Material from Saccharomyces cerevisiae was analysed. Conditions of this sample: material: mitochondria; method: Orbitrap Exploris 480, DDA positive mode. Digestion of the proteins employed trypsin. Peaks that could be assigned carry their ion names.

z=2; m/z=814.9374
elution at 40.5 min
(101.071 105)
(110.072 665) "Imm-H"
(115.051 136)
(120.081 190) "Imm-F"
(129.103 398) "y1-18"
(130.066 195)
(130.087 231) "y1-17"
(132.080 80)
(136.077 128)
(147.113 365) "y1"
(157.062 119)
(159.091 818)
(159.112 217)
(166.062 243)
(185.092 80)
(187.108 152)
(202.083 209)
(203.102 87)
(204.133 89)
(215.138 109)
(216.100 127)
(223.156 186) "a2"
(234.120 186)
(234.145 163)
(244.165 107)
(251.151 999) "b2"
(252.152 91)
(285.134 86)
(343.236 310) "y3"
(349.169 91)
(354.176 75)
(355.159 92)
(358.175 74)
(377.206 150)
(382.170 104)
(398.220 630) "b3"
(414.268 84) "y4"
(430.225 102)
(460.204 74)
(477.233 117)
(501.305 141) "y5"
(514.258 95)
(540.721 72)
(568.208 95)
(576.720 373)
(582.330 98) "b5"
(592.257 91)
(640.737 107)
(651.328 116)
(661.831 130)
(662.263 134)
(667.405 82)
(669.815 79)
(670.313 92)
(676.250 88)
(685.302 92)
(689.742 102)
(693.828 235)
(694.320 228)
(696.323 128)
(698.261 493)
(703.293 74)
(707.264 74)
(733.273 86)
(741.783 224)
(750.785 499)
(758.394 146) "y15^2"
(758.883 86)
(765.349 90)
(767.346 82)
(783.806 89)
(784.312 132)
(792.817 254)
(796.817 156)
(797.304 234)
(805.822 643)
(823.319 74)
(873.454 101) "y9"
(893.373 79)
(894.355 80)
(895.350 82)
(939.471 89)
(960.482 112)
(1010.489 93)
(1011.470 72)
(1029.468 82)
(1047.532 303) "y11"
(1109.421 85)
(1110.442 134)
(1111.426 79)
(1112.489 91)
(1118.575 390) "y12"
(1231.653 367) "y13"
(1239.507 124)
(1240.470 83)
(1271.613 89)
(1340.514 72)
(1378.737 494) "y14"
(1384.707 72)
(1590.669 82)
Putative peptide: LHFLASSGDSISAPVK [confident, 99%]
Molecular formula: C73H117N19O23; Calculated monoisotopic mass: 1627.8570 Da; Precursor error: +2.0 ppm; Explained intensity: 34%; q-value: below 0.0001; Taxon: Saccharomyces cerevisiae; Stretches of unproven order: G8-I11, P14-V15